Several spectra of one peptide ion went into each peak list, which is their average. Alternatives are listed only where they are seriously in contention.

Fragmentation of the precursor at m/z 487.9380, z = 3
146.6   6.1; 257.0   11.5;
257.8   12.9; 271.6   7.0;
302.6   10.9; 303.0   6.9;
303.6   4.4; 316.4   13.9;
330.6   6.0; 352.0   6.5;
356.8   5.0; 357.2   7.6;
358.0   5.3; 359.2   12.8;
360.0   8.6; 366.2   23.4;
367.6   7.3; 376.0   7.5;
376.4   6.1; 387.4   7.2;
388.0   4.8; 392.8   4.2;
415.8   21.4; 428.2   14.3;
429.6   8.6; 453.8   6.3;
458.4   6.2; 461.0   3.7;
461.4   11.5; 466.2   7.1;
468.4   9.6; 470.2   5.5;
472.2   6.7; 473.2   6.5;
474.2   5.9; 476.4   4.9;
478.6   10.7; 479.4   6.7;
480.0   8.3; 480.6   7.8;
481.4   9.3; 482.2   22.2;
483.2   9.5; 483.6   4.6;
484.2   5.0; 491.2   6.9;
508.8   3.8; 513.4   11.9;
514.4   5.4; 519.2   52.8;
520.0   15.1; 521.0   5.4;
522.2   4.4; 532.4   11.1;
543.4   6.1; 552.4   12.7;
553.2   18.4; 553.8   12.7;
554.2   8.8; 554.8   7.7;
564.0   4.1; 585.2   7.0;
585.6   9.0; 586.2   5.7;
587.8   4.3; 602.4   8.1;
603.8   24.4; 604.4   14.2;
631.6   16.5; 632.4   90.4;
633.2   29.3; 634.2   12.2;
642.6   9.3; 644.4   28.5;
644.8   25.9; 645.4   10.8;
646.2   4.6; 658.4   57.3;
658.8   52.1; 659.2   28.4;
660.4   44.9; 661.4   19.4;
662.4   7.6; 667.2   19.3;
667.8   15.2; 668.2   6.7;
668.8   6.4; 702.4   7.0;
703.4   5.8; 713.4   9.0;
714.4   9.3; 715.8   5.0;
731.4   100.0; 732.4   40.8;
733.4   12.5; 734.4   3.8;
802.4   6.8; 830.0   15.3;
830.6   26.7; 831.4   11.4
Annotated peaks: 731.4 = b6 or y6; 632.4 = b5; 658.4 = b11(2+); 519.2 = b4; 660.4 = y5; 830.6 = y7; 366.2 = b6(2+) or y6(2+); 482.2 = p-H2O(3+); 415.8 = y7(2+); 661.4 = y5 isotope; 359.2 = b3; 552.4 = y9(2+); 513.4 = y4; 831.4 = y7 isotope; 713.4 = b6-H2O; 802.4 = b7; 514.4 = y4 isotope
What it could be: {"RSDC[Carbamidomethyl]IVAFRPIK": "99%"}
Monoisotopic mass: 1460.7922 Da

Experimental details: This one is from Danio rerio. Fragmentation by CID. Fragment tolerance: 0.5 m/z.